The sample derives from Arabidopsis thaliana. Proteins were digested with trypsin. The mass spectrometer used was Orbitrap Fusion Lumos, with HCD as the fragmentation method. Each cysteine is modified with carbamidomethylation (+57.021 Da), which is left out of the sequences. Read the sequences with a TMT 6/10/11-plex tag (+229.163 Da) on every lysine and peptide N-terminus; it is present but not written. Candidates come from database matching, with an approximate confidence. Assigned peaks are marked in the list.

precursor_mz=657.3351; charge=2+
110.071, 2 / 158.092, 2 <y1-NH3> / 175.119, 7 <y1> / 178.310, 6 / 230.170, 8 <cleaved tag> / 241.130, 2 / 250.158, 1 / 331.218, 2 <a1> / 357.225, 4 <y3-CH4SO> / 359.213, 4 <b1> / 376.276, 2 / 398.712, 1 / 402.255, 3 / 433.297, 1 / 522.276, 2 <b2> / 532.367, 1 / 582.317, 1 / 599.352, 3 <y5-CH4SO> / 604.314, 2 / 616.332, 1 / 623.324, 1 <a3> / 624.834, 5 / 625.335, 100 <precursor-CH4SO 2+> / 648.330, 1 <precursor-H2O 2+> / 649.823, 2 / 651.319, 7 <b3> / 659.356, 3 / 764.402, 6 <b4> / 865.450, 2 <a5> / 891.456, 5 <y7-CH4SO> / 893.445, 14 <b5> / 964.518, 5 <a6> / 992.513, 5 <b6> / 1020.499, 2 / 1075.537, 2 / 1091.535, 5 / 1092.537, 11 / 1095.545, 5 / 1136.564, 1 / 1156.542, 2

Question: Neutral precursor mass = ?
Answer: Taking the proton mass 1.00728 off the m/z and then multiplying by 2 gives 1312.656 Da.

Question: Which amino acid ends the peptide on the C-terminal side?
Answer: Arginine, symbol R.

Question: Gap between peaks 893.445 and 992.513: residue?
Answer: A difference of 99.068 is observed; it matches valine (V), residue mass 99.068.

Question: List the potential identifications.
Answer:
#1 EYELEVM[Oxidation]R	0.99